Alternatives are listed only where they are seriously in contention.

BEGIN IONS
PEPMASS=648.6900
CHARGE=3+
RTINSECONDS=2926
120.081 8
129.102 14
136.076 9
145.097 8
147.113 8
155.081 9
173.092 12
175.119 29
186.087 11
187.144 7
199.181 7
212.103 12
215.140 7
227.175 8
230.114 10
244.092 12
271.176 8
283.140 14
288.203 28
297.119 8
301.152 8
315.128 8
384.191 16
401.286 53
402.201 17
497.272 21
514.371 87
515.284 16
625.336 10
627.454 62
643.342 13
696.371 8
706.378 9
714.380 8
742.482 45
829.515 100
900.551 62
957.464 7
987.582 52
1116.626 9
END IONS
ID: ATQTLQANESASDILILR
Reliability: good
Not ruled out: none
Modified residues: none | Calculated monoisotopic mass: 1943.0324 Da | Precursor mass error: +8.1 ppm | Share of listed intensity explained: 95% | Backbone bonds with an ion: 16 of 17 | From protein: Mitotic deacetylase-associated SANT domain protein (MIDEAS, Q6PJG2) | Location: 970-987 | Taxon: Homo sapiens | Precursor neutral mass: 1943.048 Da
Fragment annotation:
  175.119 y1
  288.203 y2
  401.286 y3
  514.371 y4
  627.454 y5
  742.482 y6
  829.515 y7
  900.551 y8
  987.582 y9
  1116.626 y10
  173.092 b2
  301.152 b3
  402.201 b4
  515.284 b5
  643.342 b6
  714.380 b7
  957.464 b9
  271.176 y2-NH3
  706.378 y13-H2O^2
  155.081 b2-H2O
  283.140 b3-H2O
  384.191 b4-H2O
  497.272 b5-H2O
  625.336 b6-H2O
  696.371 b7-H2O
  145.097 a2
  186.087 internal AN
  187.144 internal TL-CO
  199.181 internal IL-CO
  212.103 internal TQ-H2O
  215.140 internal TL
  227.175 internal IL
  230.114 internal TQ
  244.092 internal NE
  297.119 internal ANE-H2O
  315.128 internal ANE

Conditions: Sample species: Homo sapiens. Enzyme: trypsin. The peptide ions were fragmented by HCD.